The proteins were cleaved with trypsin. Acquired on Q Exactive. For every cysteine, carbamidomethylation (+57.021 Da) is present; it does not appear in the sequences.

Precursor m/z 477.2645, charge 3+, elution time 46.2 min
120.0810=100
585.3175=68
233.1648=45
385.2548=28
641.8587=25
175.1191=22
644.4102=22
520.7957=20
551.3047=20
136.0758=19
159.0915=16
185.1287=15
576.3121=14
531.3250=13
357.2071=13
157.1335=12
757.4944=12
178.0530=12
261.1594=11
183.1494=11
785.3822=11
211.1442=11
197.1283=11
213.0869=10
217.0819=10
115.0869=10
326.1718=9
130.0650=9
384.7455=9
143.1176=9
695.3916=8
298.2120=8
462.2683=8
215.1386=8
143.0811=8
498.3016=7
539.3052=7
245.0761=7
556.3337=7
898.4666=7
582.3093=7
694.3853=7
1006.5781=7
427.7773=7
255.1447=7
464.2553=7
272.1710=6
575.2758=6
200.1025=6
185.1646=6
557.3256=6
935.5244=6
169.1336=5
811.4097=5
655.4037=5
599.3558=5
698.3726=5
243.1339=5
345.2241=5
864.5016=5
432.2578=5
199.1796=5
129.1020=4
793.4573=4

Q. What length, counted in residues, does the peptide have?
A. 12 amino acid residues.

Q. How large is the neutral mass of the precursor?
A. Using (m/z − 1.00728) × 3, the mass is 1428.772 Da.

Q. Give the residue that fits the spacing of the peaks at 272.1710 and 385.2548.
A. Gap 113.0838: leucine or isoleucine (L/I), residue mass 113.0841.

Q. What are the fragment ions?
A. immonium F = 120.0810, y1 = 175.1191, int LP-CO = 183.1494, int LP = 211.1442, int LE-CO = 215.1386, a2 = 233.1648, int LE = 243.1339, y2-NH3 = 255.1447, b2 = 261.1594, y2 = 272.1710, int DLP = 326.1718, y6^2 = 357.2071, y3 = 385.2548, y8^2 = 464.2553, y9^2 = 520.7957, y10-H2O^2 = 576.3121, y10^2 = 585.3175, y11^2 = 641.8587, y6-H2O = 695.3916, y7-NH3 = 811.4097

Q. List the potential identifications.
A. FLELVDRGDLPR
Probability correct: 99%
Probable second peptide in the scan: VPIIVLSGR, 2+, precursor 477.31. Ions: b2 = 197.1283, y4 = 432.2578, y5 = 531.3250, y6 = 644.4102, y7 = 757.4944